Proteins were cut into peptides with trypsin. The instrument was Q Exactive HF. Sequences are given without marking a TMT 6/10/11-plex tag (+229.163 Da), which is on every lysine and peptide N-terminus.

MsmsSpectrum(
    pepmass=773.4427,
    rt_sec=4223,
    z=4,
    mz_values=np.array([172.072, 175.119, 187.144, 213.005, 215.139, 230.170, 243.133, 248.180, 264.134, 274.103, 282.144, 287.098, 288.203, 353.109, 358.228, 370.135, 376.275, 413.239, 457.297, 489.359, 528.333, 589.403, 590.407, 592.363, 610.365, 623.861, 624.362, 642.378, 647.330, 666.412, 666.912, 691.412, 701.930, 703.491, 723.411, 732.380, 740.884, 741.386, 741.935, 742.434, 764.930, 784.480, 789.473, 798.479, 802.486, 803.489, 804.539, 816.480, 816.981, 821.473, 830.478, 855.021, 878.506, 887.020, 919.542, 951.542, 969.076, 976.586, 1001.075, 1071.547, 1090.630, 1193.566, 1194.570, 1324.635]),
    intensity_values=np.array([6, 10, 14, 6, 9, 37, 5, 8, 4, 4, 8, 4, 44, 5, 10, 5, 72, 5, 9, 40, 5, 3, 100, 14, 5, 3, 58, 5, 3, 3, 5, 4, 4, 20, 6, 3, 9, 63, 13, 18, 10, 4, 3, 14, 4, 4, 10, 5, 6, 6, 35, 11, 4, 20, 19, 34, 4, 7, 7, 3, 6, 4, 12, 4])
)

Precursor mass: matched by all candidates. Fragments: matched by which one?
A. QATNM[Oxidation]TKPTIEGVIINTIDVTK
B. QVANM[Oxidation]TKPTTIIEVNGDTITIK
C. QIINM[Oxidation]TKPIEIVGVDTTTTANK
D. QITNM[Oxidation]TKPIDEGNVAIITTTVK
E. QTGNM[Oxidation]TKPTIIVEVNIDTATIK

B, that is, QVANM[Oxidation]TKPTTIIEVNGDTITIK.

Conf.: firm
Labelled peaks: internal-NG 172.072, internal-TI-CO 187.144, internal-TI 215.139, intact tag 230.170, internal-IE 243.133, internal-GDT 274.103, internal-NGD 287.098, b1 358.228, y1 376.275, internal-PTTI 413.239, b2 457.297, y2 489.359, b3 528.333, y3 590.407, b7²⁺ 624.362, b4 642.378, y4 703.491, b9²⁺ 723.411, b10-H2O²⁺ 764.930, y5 804.539, b11-H2O²⁺ 821.473, b11²⁺ 830.478, b12-NH3²⁺ 878.506, b12²⁺ 887.020, b13²⁺ 951.542, y7 976.586, b14²⁺ 1001.075, y8 1090.630